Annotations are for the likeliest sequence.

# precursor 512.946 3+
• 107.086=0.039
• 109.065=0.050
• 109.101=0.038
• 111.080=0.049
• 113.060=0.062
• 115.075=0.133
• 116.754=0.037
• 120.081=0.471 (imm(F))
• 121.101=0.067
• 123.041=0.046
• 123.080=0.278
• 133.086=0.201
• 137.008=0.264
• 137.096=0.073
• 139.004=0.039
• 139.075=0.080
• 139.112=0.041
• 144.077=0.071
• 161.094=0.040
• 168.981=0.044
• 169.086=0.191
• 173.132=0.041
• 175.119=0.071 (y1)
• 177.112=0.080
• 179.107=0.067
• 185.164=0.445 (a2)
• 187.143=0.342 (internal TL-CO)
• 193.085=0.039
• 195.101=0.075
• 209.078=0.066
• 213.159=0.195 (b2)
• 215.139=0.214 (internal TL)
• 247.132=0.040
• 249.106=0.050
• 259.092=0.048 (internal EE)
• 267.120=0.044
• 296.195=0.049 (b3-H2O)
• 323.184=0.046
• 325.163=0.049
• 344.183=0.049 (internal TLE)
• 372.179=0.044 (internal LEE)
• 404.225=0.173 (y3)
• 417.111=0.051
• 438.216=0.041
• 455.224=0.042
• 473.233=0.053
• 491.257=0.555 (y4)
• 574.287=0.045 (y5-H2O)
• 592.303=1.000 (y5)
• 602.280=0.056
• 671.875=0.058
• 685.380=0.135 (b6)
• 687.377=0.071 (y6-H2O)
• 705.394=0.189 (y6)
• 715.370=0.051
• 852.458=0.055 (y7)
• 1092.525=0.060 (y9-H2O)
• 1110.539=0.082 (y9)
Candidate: LVTLEEFLTSTQR - very high, 99%
Modifications: none | Molecular formula: C68H113N17O23 | Calculated monoisotopic mass: 1535.8195 Da | Backbone bonds with an ion: 8 of 12 | Precursor neutral mass: 1535.816 Da

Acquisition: Species listed for the study: Macaca mulatta and Rattus norvegicus. The protein sample was treated with trypsin for digestion. Measurements were performed with Q Exactive as the instrument.